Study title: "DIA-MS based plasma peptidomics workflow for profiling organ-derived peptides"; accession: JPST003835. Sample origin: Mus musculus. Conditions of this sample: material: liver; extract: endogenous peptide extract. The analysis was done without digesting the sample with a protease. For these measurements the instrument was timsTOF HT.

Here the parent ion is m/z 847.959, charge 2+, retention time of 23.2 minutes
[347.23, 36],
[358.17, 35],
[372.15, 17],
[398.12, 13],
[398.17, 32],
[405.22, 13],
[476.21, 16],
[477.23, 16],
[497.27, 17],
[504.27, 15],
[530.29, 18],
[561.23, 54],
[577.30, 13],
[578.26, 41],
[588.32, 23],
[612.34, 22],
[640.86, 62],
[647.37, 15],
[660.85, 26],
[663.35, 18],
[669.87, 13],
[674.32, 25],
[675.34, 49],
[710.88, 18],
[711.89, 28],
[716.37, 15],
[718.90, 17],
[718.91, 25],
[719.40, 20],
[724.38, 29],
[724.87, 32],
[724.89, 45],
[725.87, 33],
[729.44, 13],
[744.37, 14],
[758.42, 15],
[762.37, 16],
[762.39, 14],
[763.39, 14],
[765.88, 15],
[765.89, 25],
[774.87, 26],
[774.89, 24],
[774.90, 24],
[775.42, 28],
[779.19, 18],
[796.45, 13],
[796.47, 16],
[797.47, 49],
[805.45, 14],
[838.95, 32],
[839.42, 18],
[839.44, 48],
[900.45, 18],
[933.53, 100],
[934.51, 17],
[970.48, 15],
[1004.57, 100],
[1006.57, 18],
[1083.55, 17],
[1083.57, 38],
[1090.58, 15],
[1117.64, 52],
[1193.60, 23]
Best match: SGNVGYLAHAIHQVTK, confident, 99%
Modified residues: none
Chemical formula: C75H119N23O22
Theoretical neutral mass: 1693.8900 Da
Bonds covered: 12 of 15
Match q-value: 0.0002
Source protein: Aspartate aminotransferase, mitochondrial (Got2, P05202)
Location: 415-430
Organism: Mus musculus
Neutral mass: 1693.903 Da
Ions assigned:
- 347.23: y3
- 358.17: b4
- 398.17: b5-NH3
- 477.23: b10-NH3^2+
- 561.23: b6-NH3
- 578.26: b6
- 612.34: y5
- 640.86: y11^2+
- 660.85: y12-NH3^2+
- 674.32: b7-NH3
- 718.91: y13^2+
- 724.38: b14^2+
- 724.87: b14^2+ isotope
- 744.37: b8-H2O
- 762.37: b8
- 765.89: b15-H2O^2+
- 774.90: b15^2+
- 796.47: y7
- 838.95: p-H2O^2+
- 839.44: p-NH3^2+
- 933.53: y8
- 970.48: b10
- 1004.57: y9
- 1083.57: b11
- 1117.64: y10